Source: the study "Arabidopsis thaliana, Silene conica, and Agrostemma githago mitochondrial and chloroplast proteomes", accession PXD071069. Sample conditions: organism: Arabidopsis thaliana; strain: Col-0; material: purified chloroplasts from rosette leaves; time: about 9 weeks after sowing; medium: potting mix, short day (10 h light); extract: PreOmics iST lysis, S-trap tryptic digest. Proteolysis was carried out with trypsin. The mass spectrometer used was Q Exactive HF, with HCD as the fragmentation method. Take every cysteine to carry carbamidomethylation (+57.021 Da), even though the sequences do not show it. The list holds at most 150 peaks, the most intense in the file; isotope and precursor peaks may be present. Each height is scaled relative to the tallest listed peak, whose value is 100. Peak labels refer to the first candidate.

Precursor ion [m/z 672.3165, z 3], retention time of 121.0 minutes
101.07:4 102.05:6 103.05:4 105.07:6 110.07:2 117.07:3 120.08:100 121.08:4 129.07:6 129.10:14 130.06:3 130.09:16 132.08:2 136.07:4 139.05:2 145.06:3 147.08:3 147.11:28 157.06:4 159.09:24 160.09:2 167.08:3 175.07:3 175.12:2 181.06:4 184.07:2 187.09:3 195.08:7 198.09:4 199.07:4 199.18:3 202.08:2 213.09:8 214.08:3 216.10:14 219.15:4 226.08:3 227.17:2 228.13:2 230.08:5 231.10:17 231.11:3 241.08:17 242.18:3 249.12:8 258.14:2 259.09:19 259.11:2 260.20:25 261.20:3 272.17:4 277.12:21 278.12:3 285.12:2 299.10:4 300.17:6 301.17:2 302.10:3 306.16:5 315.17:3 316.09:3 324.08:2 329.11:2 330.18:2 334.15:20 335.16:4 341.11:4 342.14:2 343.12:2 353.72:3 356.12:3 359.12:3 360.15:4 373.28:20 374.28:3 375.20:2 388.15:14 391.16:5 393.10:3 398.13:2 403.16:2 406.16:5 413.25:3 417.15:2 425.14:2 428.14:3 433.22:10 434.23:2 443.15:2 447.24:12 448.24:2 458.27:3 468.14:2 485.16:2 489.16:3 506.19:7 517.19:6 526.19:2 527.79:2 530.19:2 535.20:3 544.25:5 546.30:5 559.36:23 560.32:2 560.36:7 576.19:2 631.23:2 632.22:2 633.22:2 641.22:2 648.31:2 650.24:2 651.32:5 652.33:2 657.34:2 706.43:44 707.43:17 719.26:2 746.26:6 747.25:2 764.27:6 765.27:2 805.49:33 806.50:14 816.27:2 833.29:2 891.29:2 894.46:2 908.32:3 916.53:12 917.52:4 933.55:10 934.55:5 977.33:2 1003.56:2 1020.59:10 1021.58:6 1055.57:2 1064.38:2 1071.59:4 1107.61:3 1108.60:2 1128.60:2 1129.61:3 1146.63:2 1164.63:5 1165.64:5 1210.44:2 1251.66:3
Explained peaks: 101.07 is immonium Q, 102.05 is a1, 117.07 is int. SG-CO, 120.08 is immonium F, 121.08 is immonium F+i, 129.10 is y1-H2O, 130.09 is y1-NH3, 145.06 is int. SG, 147.08 is int. SS-CO, 147.11 is y1, 157.06 is int. SS-H2O, 159.09 is immonium W, 160.09 is immonium W+i, 175.07 is int. SS, 198.09 is int. SQ-H2O, 199.18 is int. LL-CO, 202.08 is int. ND-CO, 216.10 is int. SQ, 227.17 is int. LL, 228.13 is int. QV, 230.08 is int. ND, 231.10 is a2, 241.08 is b2-H2O, 242.18 is y2-H2O, 249.12 is int. EF-CO, 259.09 is b2, 259.11 is int. EF-H2O, 260.20 is y2, 261.20 is y2+i, 272.17 is int. WL-CO, 277.12 is int. EF, 278.12 is int. EF+i, 300.17 is int. WL, 301.17 is int. WL+i, 306.16 is int. FW-CO, 315.17 is int. SQV, 334.15 is int. FW, 335.16 is int. FW+i, 341.11 is int. END-H2O, 353.72 is y5^2, 359.12 is int. END, 373.28 is y3, 374.28 is y3+i, 375.20 is int. QVF, 388.15 is b3-H2O, 391.16 is int. FEN, 406.16 is b3, 413.25 is int. WLL, 433.22 is int. VFW, 434.23 is int. VFW+i, 447.24 is int. FWL, 448.24 is int. FWL+i, 506.19 is int. FEND, 517.19 is b4-H2O, 535.20 is b4, 546.30 is int. VFWL, 559.36 is y4, 560.32 is int. FWLL, 560.36 is y4+i, 631.23 is b5-H2O, 632.22 is b5-NH3, 706.43 is y5, 707.43 is y5+i, 746.26 is b6-H2O, 764.27 is b6, 765.27 is b6+i, 805.49 is y6, 806.50 is y6+i, 833.29 is b7-H2O, 891.29 is b8-NH3, 908.32 is b8, 916.53 is y7-NH3, 917.52 is y7-NH3+i, 933.55 is y7, 934.55 is y7+i, 977.33 is b9-H2O, 1003.56 is y8-NH3, 1020.59 is y8, 1021.58 is y8+i, 1064.38 is b10-H2O, 1107.61 is y9, 1146.63 is y10-H2O, 1164.63 is y10, 1165.64 is y10+i, 1210.44 is b11, 1251.66 is y11
Interpretation: EEFENDSGSSQVFWLLK 99%
Chemical formula: C91H131N21O31
Precursor error: -2.1 ppm
Matched intensity: 81%
Backbone bonds with an ion: 14 of 16
Stretches of unproven order: N5-D6